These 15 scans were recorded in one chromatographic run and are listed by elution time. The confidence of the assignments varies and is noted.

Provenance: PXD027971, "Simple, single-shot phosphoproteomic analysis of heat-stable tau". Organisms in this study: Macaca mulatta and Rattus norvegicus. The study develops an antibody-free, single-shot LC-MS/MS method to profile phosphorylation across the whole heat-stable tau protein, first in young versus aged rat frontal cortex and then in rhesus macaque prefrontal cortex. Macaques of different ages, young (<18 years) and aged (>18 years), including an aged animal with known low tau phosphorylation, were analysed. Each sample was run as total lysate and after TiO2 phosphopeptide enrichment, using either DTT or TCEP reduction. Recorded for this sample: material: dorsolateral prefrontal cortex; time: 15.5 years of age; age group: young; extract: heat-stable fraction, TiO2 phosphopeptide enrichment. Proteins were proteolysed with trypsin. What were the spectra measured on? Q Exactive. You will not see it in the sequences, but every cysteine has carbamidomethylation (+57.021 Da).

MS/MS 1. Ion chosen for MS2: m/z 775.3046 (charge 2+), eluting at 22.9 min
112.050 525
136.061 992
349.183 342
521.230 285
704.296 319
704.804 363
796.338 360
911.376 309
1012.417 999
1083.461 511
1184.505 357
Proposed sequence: TS(ph)PTATDSTSGDSSR
P(correct): 85%
Next best: T(ph)SPTATDSTSGDSSR (confidence 10%)
Peaks accounted for under the best match: 1012.42 -> y_10, 1083.46 -> y_11, 796.34 -> y_8, 1184.51 -> y_12, 349.18 -> y_3, 911.38 -> y_9, 521.23 -> y_5

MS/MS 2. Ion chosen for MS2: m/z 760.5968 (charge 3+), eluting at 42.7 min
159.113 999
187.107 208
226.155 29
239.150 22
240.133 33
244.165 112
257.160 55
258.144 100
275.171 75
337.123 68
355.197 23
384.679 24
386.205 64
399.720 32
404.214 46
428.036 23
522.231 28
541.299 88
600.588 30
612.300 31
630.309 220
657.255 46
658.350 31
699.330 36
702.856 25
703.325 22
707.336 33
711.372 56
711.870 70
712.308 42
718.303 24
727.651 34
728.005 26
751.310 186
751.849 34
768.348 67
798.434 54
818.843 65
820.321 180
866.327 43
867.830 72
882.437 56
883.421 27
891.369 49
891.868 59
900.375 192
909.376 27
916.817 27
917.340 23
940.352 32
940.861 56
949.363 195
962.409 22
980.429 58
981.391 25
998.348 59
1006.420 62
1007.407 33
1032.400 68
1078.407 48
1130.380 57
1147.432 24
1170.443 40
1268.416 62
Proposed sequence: SVYSDRGGDS(ph)PDS(ph)S(ph)PEEQK
P(correct): 65%
Next best: SVYS(ph)DRGGDSPDS(ph)S(ph)PEEQK (confidence 15%); something else (confidence 20%)
Peaks accounted for under the best match: 159.11 -> a_2, 630.31 -> y_5, 187.11 -> b_2, 258.14 -> y_2-NH3, 275.17 -> y_2, 386.21 -> y_3-H2O, 1006.42 -> b_10-H3PO4, 998.35 -> y_17-H3PO4 2+, 257.16 -> y_2-H2O, 1078.41 -> y_9-H3PO4, 404.21 -> y_3, 866.33 -> y_7-H3PO4, 699.33 -> y_6-H3PO4, 612.30 -> y_5-H2O, 522.23 -> internal-YSDR, 916.82 -> y_16-H3PO4 2+

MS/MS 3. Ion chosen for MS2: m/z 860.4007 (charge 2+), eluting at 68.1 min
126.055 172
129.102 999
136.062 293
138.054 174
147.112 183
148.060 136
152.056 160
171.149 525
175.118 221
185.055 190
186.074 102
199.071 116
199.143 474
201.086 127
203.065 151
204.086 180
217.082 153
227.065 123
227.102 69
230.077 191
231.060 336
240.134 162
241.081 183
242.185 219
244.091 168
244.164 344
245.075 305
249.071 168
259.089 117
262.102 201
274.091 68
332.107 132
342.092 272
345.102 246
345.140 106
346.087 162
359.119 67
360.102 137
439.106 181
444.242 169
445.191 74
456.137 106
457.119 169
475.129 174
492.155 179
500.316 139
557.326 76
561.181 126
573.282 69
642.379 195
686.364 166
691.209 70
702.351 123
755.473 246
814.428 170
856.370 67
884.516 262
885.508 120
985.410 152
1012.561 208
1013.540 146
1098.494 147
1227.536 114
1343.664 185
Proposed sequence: VVLKSDIEQSEDN(deam)NE
P(correct): 90%
Next best: VVLKSDIEQSEDNN(deam)E (confidence 5%)
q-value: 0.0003
Peaks accounted for under the best match: 171.15 -> a_2, 199.14 -> b_2, 245.08 -> y_2-NH3, 345.10 -> internal-DN(deam)N, 1012.56 -> b_9, 262.10 -> y_2, 642.38 -> b_6, 1343.66 -> b_12, 492.16 -> y_4, 475.13 -> y_4-NH3, 444.24 -> internal-LKSD, 244.09 -> y_2-H2O, 360.10 -> y_3-NH3, 148.06 -> y_1, 332.11 -> internal-SED, 345.14 -> internal-EQS, 445.19 -> internal-SDIE, 691.21 -> y_6-NH3, 359.12 -> y_3-H2O

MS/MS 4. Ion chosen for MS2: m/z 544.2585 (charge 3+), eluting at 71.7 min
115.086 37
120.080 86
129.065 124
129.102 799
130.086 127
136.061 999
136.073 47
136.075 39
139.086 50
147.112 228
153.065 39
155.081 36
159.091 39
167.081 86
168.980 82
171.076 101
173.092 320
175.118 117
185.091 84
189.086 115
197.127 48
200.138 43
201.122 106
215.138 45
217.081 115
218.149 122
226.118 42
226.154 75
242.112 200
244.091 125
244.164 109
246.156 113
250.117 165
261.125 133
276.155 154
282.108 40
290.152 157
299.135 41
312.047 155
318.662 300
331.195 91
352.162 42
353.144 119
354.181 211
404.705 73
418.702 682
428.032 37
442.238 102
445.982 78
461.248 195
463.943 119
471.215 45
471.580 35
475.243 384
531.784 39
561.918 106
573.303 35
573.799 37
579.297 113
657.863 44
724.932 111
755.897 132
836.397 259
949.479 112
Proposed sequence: ARVDHGAEIITQS(ph)PG
P(correct): 85%
Next best: ARVDHGAEIIT(ph)QSPG (confidence 15%)
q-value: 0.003
Peaks accounted for under the best match: 418.70 -> b_8 2+, 475.24 -> b_9 2+, 173.09 -> y_2, 318.66 -> b_6 2+, 836.40 -> b_8, 354.18 -> b_7 2+, 242.11 -> y_3-H3PO4, 290.15 -> b_5 2+, 579.30 -> b_5, 949.48 -> b_9, 442.24 -> b_4, 471.22 -> y_5-H3PO4, 352.16 -> internal-VDH, 531.78 -> b_10 2+, 573.80 -> b_11-NH3 2+, 155.08 -> y_2-H2O, 573.30 -> b_11-H2O 2+

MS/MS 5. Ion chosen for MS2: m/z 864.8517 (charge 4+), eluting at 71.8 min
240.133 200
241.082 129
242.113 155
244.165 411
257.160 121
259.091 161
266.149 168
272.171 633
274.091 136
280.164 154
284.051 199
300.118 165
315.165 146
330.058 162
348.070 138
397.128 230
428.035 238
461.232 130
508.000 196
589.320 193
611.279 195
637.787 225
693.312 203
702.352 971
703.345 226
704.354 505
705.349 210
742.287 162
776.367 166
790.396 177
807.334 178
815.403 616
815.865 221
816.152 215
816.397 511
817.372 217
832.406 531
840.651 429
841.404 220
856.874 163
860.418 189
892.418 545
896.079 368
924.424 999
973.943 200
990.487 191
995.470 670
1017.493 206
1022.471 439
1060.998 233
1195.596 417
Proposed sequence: SEKQS(ph)S(ph)PDQVS(ph)PVSEM(ox)TSTSLYQDKQEGK
P(correct): 45%
Next best: S(ph)EKQSS(ph)PDQVS(ph)PVSEM(ox)TSTSLYQDKQEGK (confidence 20%); S(ph)EKQS(ph)S(ph)PDQVSPVSEM(ox)TSTSLYQDKQEGK (confidence 15%); S(ph)EKQS(ph)SPDQVS(ph)PVSEM(ox)TSTSLYQDKQEGK (confidence 5%); something else (confidence 15%)
Peaks accounted for under the best match: 924.42 -> y_16 2+, 995.47 -> y_8, 892.42 -> y_16-CH4SO 2+, 832.41 -> y_7, 704.35 -> y_6, 1022.47 -> y_18 2+, 1195.60 -> y_10, 973.94 -> y_17 2+, 589.32 -> y_5, 315.17 -> y_3-H2O, 461.23 -> y_4

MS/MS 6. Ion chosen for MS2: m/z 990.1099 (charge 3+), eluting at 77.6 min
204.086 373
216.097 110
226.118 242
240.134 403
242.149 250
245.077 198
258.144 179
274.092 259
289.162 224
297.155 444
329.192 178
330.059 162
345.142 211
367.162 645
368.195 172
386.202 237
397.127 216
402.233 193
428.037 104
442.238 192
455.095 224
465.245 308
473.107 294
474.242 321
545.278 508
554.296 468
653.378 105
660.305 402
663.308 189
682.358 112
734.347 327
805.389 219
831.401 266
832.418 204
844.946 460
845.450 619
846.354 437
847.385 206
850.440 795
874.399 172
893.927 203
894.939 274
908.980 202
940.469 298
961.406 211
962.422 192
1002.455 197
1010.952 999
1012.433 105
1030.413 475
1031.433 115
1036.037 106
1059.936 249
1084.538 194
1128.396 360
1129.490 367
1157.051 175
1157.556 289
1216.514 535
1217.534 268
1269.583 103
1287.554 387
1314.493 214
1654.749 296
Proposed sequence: GSLQPAPAQPPGDPAAQAS(ph)VSN(deam)GEDAGGGAGR
P(correct): 90%
Peaks accounted for: 1010.95 -> y_23-H3PO4 2+, 850.44 -> b_9, 367.16 -> internal-PPGD, 1216.51 -> y_14-H3PO4, 545.28 -> y_7, 1030.41 -> y_12-H2O, 554.30 -> b_6, 297.16 -> internal-QPA, 240.13 -> b_3-H2O, 660.31 -> y_8, 1287.55 -> y_15-H3PO4, 1129.49 -> y_13-H2O, 474.24 -> y_6, 465.25 -> b_5-H2O, 1654.75 -> y_19-H3PO4, 242.15 -> internal-LQ, 1059.94 -> y_23 2+, 226.12 -> internal-QP, 386.20 -> b_4, 1314.49 -> y_14, 245.08 -> internal-ED, 1084.54 -> b_12-NH3, 962.42 -> y_22-H3PO4 2+, 258.14 -> b_3, 368.20 -> b_4-H2O

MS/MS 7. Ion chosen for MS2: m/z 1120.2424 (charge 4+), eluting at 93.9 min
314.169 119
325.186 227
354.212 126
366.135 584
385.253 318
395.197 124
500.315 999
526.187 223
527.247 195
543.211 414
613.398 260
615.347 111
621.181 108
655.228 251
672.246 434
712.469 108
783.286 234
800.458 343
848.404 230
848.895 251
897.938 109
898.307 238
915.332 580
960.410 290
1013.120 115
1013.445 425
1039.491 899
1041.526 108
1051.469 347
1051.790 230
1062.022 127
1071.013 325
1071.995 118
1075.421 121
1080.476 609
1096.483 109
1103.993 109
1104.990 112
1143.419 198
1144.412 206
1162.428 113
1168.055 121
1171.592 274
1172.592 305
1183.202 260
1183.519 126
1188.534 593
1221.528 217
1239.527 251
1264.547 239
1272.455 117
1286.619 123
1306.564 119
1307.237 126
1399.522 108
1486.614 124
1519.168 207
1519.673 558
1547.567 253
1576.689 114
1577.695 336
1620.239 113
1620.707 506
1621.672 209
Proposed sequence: DQGNQEQDPNISN(deam)GEEEEEKEPGEVGTHNDNQEGKTELPR
P(correct): 65%
Next best: DQGNQEQDPNISNGEEEEEKEPGEVGTHNDNQEGKTELPR with an M+1 precursor (confidence 15%); something else (confidence 20%)
Peaks accounted for under the best match: 1039.49 -> y_19 2+, 1080.48 -> y_29 3+, 1188.53 -> y_32 3+, 915.33 -> b_8, 1519.67 -> y_27 2+ isotope, 672.25 -> b_6, 543.21 -> b_5, 1051.47 -> y_28 3+, 800.46 -> y_7, 385.25 -> y_3, 1172.59 -> y_10 isotope, 1171.59 -> y_10, 1239.53 -> b_11, 655.23 -> b_6-NH3, 898.31 -> b_8-NH3, 783.29 -> b_7-NH3, 848.40 -> y_15 2+, 325.19 -> internal-PNI, 526.19 -> b_5-NH3, 1221.53 -> b_11-H2O, 1519.17 -> y_27 2+, 1286.62 -> y_11, 1168.06 -> y_21 2+, 1013.12 -> y_27 3+, 1576.69 -> y_28 2+, 1620.24 -> y_29 2+, 615.35 -> y_5, 897.94 -> y_16 2+, 1103.99 -> y_20 2+

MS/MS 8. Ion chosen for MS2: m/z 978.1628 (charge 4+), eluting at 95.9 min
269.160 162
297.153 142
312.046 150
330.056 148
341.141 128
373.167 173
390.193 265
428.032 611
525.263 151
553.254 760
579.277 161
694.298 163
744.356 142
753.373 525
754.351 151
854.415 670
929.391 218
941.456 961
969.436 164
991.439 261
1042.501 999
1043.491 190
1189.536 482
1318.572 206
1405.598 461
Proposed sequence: GAESPFEEKSEKQSS(ph)PDQVS(ph)PVSEM(ox)TSTSLYQDK with an M+1 precursor
P(correct): 20%
Next best: GAES(ph)PFEEKSEKQSSPDQVS(ph)PVSEM(ox)TSTSLYQDK with an M+1 precursor (confidence 20%); GAES(ph)PFEEKSEKQSS(ph)PDQVSPVSEM(ox)TSTSLYQDK with an M+1 precursor (confidence 20%); GAESPFEEKSEKQS(ph)SPDQVS(ph)PVSEM(ox)TSTSLYQDK with an M+1 precursor (confidence 5%); something else (confidence 35%)
Peaks accounted for under the best match: 1042.50 -> y_9, 941.46 -> y_8, 553.25 -> y_4, 854.42 -> y_7, 753.37 -> y_6, 1189.54 -> y_10, 1405.60 -> y_12, 390.19 -> y_3, 1318.57 -> y_11, 373.17 -> y_3-NH3, 694.30 -> y_12-H2O 2+, 341.14 -> internal-PDQ

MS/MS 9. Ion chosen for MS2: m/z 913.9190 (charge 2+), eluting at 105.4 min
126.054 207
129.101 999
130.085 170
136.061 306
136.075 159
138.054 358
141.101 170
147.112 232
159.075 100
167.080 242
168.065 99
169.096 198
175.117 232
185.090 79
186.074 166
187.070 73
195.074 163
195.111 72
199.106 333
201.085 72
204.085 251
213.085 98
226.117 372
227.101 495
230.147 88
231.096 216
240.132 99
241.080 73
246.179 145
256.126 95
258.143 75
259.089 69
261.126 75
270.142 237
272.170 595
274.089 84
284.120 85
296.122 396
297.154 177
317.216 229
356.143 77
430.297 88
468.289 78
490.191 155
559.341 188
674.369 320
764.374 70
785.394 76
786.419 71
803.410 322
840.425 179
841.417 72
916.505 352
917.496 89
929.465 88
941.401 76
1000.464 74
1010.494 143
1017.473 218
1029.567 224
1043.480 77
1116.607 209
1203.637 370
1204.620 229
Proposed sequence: ETSPES(ph)SLIQ(deam)DEIAVK
P(correct): 90%
Peaks accounted for: 129.10 -> y_1-H2O, 803.41 -> y_7, 674.37 -> y_6, 147.11 -> y_1, 317.22 -> y_3, 1029.57 -> y_9, 231.10 -> b_2, 1116.61 -> y_10, 559.34 -> y_5, 130.09 -> y_1-NH3, 246.18 -> y_2, 213.09 -> b_2-H2O, 430.30 -> y_4, 785.39 -> y_7-H2O

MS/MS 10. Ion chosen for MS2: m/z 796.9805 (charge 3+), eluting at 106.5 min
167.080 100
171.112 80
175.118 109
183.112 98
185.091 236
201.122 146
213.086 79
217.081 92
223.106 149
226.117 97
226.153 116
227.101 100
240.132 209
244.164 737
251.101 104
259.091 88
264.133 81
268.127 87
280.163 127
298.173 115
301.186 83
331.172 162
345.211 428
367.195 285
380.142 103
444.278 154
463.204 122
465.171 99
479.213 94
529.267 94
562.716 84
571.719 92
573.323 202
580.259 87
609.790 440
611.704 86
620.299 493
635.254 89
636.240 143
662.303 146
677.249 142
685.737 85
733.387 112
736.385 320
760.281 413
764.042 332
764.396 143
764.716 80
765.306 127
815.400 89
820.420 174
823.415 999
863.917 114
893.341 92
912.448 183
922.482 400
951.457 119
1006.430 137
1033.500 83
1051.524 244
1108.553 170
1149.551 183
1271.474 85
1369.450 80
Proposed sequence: SPLS(ph)PDT(ph)PS(ph)SEEVSYEVTPK
P(correct): 55%
Next best: SPLS(ph)PDT(ph)PSS(ph)EEVSYEVTPK (confidence 25%); S(ph)PLSPDT(ph)PS(ph)SEEVSYEVTPK (confidence 10%)
Peaks accounted for under the best match: 823.42 -> y_7, 244.16 -> y_2, 345.21 -> y_3, 760.28 -> b_7-H3PO4, 922.48 -> y_8, 736.39 -> y_6, 367.20 -> b_4-H3PO4, 1051.52 -> y_9, 185.09 -> b_2, 573.32 -> y_5, 444.28 -> y_4, 223.11 -> internal-SY-CO, 201.12 -> internal-VT, 677.25 -> b_6, 280.16 -> b_3-H2O, 226.15 -> y_2-H2O, 298.17 -> b_3, 251.10 -> internal-SY, 380.14 -> internal-SYE, 167.08 -> b_2-H2O, 465.17 -> b_4, 183.11 -> internal-VT-H2O, 479.21 -> internal-EVSY, 217.08 -> internal-SE, 259.09 -> internal-EE, 1369.45 -> b_12-H3PO4, 213.09 -> internal-PD

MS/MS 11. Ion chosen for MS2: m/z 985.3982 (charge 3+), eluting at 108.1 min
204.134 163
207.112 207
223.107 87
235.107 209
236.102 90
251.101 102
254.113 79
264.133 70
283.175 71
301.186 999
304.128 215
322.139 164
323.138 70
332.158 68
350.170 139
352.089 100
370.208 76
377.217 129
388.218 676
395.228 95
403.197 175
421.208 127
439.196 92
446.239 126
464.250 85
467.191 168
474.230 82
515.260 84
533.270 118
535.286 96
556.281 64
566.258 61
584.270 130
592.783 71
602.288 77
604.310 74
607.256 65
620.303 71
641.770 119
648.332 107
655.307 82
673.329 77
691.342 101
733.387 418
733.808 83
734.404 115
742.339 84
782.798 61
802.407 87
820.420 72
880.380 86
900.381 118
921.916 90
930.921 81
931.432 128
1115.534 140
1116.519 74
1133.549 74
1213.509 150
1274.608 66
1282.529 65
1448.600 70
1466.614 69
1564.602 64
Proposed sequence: AYSYVASS(ph)SPPLSPSS(ph)PS(ph)ESPTFSPGK
P(correct): 90%
Next best: AYSYVASS(ph)SPPLSPS(ph)SPSES(ph)PTFSPGK (confidence 5%)
Peaks accounted for under the best match: 301.19 -> y_3, 388.22 -> y_4, 733.39 -> y_7, 304.13 -> b_3-H2O, 235.11 -> b_2, 207.11 -> a_2, 467.19 -> b_4-H2O, 322.14 -> b_3, 204.13 -> y_2, 1213.51 -> y_11, 1115.53 -> y_11-H3PO4, 350.17 -> internal-SYV, 584.27 -> b_5, 421.21 -> internal-SYVA, 641.77 -> y_12-H3PO4 2+, 251.10 -> internal-YS, 352.09 -> internal-S(ph)SP, 535.29 -> y_5, 395.23 -> internal-SPPL, 223.11 -> internal-YS-CO, 802.41 -> y_8-H2O, 742.34 -> b_7, 733.81 -> y_14-H3PO4 2+, 655.31 -> b_6, 930.92 -> y_18-H3PO4 2+, 370.21 -> y_4-H2O, 820.42 -> y_8, 283.18 -> y_3-H2O, 1466.61 -> y_14-H3PO4, 332.16 -> internal-FSP, 607.26 -> y_11 2+, 1282.53 -> y_12-H3PO4, 1564.60 -> y_14, 782.80 -> y_14 2+, 566.26 -> b_5-H2O

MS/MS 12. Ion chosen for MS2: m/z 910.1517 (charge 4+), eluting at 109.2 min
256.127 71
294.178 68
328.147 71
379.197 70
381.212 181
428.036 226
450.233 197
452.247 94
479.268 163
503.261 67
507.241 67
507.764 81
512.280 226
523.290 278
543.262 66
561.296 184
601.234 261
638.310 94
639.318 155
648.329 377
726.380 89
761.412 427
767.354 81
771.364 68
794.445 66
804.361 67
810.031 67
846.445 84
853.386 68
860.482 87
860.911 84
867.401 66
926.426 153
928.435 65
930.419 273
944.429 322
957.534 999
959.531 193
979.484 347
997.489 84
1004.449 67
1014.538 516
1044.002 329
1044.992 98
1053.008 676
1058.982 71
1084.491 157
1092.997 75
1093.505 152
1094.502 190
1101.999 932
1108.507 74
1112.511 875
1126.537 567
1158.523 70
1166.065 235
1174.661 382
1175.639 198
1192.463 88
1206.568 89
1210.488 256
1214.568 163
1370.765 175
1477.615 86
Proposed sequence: AKTQT(ph)PPAS(ph)PAPQPTEERLPSS(ph)PVYEDAASFK
P(correct): 65%
Next best: AKTQT(ph)PPAS(ph)PAPQPTEERLPS(ph)SPVYEDAASFK (confidence 15%); AKT(ph)QTPPAS(ph)PAPQPTEERLPSS(ph)PVYEDAASFK (confidence 5%); something else (confidence 15%)
Peaks accounted for under the best match: 1102.00 -> y_19 2+, 1112.51 -> b_11-H3PO4, 1053.01 -> y_19-H3PO4 2+, 1126.54 -> y_10, 944.43 -> b_9-H3PO4, 523.29 -> y_5, 930.42 -> y_8, 601.23 -> internal-PPAS(ph)PA, 1210.49 -> b_11, 512.28 -> b_5-H3PO4, 381.21 -> y_3, 1214.57 -> y_21 2+, 1093.51 -> y_19-H2O 2+ isotope, 452.25 -> y_4, 638.31 -> y_6, 726.38 -> internal-PTEERL, 1192.46 -> b_11-H2O, 1477.62 -> y_13, 767.35 -> y_7, 1093.00 -> y_19-H2O 2+, 328.15 -> internal-PTE, 294.18 -> y_2, 804.36 -> b_7, 810.03 -> y_21 3+

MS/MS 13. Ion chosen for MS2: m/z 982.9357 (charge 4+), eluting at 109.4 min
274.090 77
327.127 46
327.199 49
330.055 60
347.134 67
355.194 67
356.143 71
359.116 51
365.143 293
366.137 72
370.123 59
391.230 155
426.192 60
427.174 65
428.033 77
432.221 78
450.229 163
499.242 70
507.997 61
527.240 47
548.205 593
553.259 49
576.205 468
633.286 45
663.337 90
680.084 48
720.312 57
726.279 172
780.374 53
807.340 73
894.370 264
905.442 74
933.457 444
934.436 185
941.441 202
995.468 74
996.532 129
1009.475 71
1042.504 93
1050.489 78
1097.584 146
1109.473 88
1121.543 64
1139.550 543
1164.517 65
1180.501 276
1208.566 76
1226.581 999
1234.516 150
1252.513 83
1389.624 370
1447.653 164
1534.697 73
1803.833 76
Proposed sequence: KGS(ph)PEFPAQETPTTFPEEAPTASPAVAQSSSSEEEAR with an M+1 precursor
P(correct): 85%
Next best: something else (confidence 15%)
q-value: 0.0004
Peaks accounted for: 1180.50 -> y_11, 894.37 -> b_8, 726.28 -> b_6, 1447.65 -> y_14, 1234.52 -> b_11-H2O, 1109.47 -> y_10, 1252.51 -> b_11, 1803.83 -> y_18, 807.34 -> y_7, 1534.70 -> y_15, 720.31 -> y_6, 633.29 -> y_5

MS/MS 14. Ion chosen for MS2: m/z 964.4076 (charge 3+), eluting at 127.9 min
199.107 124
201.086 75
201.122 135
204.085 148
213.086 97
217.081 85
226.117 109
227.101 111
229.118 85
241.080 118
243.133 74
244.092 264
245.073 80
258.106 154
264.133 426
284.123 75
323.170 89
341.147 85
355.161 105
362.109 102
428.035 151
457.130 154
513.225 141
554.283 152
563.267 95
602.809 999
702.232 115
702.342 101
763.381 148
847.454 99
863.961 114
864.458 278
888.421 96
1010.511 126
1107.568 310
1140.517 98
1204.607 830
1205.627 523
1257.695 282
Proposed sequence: AGSS(ph)QDDQEDASDDALPPYSELELTR with an M+2 precursor
P(correct): 20%
Next best: AGS(ph)SQDDQEDASDDALPPYSELELTR with an M+2 precursor (confidence 20%); AGSSQDDQEDAS(ph)DDALPPYSELELTR with an M+2 precursor (confidence 15%); something else (confidence 45%)
Peaks accounted for under the best match: 602.81 -> y_10 2+, 1204.61 -> y_10, 1107.57 -> y_9, 554.28 -> y_9 2+, 1010.51 -> y_8, 847.45 -> y_7

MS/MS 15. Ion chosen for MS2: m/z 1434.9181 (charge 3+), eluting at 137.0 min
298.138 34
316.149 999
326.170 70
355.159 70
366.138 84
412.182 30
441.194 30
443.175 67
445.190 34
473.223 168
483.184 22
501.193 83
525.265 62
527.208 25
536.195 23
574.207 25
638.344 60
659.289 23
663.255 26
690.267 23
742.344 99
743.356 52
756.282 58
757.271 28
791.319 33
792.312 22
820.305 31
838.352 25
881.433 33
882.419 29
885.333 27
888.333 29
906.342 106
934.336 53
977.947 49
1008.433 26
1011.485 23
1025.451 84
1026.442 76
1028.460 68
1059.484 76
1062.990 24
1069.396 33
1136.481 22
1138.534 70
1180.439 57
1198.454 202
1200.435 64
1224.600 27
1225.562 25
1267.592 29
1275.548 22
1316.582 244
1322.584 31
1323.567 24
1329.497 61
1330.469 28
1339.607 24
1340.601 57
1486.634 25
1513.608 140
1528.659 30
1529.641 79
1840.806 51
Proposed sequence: NEEGAPQEGILQDM(ox)PVDPDNEAYEMPSEEGYQDYEPEA with an M+1 precursor
P(correct): 25%
Next best: NEEGAPQEGILQ(deam)DM(ox)PVDPDNEAYEMPSEEGYQDYEPEA (confidence 25%); something else (confidence 50%)
Peaks accounted for under the best match: 316.15 -> y_3, 1513.61 -> y_13, 1025.45 -> b_10, 501.19 -> b_5, 1138.53 -> b_11, 355.16 -> internal-PQE, 443.18 -> internal-PSEE, 525.27 -> internal-PQEGI, 1329.50 -> y_11, 298.14 -> y_3-H2O, 445.19 -> y_4, 1528.66 -> b_14, 412.18 -> internal-PQEG, 1008.43 -> b_10-NH3, 527.21 -> internal-PDNEA, 536.20 -> internal-QDYE, 690.27 -> internal-PDNEAY, 483.18 -> b_5-H2O